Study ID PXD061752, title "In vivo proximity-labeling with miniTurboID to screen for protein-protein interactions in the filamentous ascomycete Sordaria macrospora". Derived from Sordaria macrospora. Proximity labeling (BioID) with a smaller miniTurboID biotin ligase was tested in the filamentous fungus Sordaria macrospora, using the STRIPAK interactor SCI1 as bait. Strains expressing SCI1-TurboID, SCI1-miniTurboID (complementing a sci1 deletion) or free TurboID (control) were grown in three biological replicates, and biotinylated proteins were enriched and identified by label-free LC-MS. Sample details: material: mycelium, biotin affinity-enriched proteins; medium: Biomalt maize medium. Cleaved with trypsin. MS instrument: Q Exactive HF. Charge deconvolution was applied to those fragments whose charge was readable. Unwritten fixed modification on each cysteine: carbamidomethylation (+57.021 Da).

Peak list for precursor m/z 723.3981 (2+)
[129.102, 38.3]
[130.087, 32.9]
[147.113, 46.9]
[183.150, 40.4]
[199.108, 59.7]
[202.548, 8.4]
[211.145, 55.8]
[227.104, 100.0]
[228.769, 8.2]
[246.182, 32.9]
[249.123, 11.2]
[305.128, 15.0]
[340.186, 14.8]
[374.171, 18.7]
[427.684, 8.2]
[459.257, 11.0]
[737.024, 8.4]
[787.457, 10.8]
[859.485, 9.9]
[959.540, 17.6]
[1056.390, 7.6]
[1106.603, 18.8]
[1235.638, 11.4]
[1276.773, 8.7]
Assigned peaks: 147.113 -> y1, 246.182 -> y2, 787.457 -> y7, 959.540 -> y9, 1106.603 -> y10, 1235.638 -> y11, 211.145 -> b2, 340.186 -> b3, 129.102 -> y1-H2O, 130.087 -> y1-NH3, 183.150 -> a2, 199.108 -> int(PE-CO), 227.104 -> int(PE), 249.123 -> int(FT), 374.171 -> int(PEF)
Top candidate: LPEFTAEEVALVK [confident, 99%]
Modified residues: none
Molecular formula: C67H108N14O21
Calculated monoisotopic mass: 1444.7813 Da
Precursor error: +0.2 ppm
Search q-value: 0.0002
Protein match: beta-glucosidase (SMACR_02293, A0A8S8ZHS7)
Protein positions: 285-297
Species: Sordaria macrospora